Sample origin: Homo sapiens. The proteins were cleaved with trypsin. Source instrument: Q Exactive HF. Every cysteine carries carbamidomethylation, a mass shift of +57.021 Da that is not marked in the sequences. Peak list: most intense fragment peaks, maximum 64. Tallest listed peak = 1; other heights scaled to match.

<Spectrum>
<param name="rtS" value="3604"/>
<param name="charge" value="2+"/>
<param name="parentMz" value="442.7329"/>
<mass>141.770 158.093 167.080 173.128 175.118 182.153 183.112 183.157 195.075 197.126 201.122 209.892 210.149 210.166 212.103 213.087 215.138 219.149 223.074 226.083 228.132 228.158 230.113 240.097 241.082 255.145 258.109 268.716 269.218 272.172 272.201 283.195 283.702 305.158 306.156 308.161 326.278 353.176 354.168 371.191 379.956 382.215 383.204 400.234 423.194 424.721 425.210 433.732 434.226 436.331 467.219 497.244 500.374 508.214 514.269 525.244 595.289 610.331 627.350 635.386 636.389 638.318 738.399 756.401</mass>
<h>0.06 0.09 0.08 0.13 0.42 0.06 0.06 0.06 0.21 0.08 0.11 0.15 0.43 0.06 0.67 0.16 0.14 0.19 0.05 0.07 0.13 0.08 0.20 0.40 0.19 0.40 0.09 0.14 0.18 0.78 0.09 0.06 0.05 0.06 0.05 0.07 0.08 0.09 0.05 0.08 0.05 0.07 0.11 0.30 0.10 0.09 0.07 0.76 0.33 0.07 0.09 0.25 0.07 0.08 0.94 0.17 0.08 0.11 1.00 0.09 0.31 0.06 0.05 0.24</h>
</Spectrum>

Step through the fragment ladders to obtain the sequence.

Precursor: m/z 442.7329; charge: 2+; neutral mass: 883.451 Da.

Stepping through the y ions from the C-terminus, beginning from water plus a proton (19.018):
y1 175.118: +156.100 = R
y2 272.172: +97.054 = P
y3 400.234: +128.062 = Q
y4 514.269: +114.035 = N
y5 627.350: +113.081 = L/I
y6 756.401: +129.051 = E
The gap from the last y ion to the whole peptide (MH+) is 128.06, which corresponds to Q

The b series is read from the N-terminus and starts from a proton (1.007):
b2 258.109: +257.102 = tentatively A + W, or C(+57.02) + P, or E + Q, order unknown
b3 371.191: +113.082 = L/I

The spectrum is assigned to QELNQPR, calculated mass 883.451 Da. The ladders do not distinguish L from I.

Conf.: 99%
Marked peaks: 158.09 = y(1)-NH3; 175.12 = y(1); 228.13 = internal-LN; 230.11 = a(2); 240.10 = b(2)-H2O; 241.08 = b(2)-NH3; 255.15 = y(2)-NH3; 258.11 = b(2); 272.17 = y(2); 353.18 = b(3)-H2O; 354.17 = b(3)-NH3; 371.19 = b(3); 383.20 = y(3)-NH3; 400.23 = y(3); 433.73 = precursor-H2O^2; 434.23 = precursor-NH3^2; 467.22 = b(4)-H2O; 497.24 = y(4)-NH3; 514.27 = y(4); 595.29 = b(5)-H2O; 610.33 = y(5)-NH3; 627.35 = y(5); 738.40 = y(6)-H2O; 756.40 = y(6)